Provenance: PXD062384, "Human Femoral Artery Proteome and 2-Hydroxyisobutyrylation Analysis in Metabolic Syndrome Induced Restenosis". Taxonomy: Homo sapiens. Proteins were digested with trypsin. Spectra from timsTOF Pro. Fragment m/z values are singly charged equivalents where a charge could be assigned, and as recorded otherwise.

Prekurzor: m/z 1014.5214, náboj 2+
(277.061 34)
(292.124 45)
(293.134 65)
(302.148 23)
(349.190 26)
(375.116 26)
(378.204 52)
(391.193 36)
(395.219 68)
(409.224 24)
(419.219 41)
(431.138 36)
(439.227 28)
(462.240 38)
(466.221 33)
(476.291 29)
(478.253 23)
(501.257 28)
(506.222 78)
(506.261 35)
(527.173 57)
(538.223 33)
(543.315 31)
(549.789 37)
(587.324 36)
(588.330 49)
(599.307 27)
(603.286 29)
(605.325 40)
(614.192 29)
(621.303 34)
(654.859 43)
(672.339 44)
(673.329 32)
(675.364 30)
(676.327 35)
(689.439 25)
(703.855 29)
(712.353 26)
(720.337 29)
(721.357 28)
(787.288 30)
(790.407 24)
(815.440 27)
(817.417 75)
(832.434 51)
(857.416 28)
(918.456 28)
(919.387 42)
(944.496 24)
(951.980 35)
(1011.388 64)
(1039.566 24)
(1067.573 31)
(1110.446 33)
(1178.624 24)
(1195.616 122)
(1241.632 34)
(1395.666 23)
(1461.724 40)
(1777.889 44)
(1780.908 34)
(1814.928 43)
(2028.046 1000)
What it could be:
* TIYQVDLPHTAIQEASNK 99%
Mods: none; Elemental formula: C89H142N24O30; Bonds covered: 9 of 17; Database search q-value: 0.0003; Species: Homo sapiens; Order not shown by the fragments: T1-Y3, T10-I12, Q13-E14, A15-K18
Fragment assignments: 378.204 -> b3+ | 419.219 -> y4+ | 506.222 -> int(YQVD) | 506.261 -> b4+ | 549.789 -> y10++ | 587.324 -> b5-H2O+ | 605.325 -> b5+ | 654.859 -> y12++ | 676.327 -> y6+ | 703.855 -> y13-NH3++ | 712.353 -> y13++ | 815.440 -> b7-H2O+ | 817.417 -> y15-NH3++ | 832.434 -> b15-NH3++ | 1039.566 -> a9+ | 1067.573 -> b9+ | 1195.616 -> y11+ | 2028.046 -> precursor+